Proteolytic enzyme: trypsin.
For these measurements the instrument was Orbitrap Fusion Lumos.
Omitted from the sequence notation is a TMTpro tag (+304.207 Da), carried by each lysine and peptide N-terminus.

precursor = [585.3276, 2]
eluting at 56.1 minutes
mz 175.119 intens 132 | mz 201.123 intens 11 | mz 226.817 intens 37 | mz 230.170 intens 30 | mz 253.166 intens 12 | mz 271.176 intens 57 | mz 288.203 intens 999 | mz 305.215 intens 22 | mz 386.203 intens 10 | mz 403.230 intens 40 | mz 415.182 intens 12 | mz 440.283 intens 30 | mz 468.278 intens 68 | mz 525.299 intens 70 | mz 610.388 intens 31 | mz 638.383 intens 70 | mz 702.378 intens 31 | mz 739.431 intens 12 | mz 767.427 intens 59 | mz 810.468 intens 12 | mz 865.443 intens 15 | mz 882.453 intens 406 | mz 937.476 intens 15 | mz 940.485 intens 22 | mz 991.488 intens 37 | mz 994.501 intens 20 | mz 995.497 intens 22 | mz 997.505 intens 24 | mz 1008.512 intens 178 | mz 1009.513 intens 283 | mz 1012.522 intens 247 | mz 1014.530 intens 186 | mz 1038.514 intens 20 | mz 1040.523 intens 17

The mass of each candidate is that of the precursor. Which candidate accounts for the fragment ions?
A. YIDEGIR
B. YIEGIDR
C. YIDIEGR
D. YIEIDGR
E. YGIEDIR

The answer is E. Matched b and y ions by option: 5 for A, 5 for B, 3 for C, 3 for D and 9 for E.

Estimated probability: 0.99
Labelled peaks:
m/z 175.119: y1
m/z 271.176: y2-NH3
m/z 288.203: y2
m/z 305.215: tag ion
m/z 386.203: y3-NH3
m/z 403.230: y3
m/z 415.182: int(GIED)
m/z 440.283: a1
m/z 468.278: b1
m/z 525.299: b2
m/z 610.388: a3
m/z 638.383: b3
m/z 702.378: y6
m/z 739.431: a4
m/z 767.427: b4
m/z 882.453: b5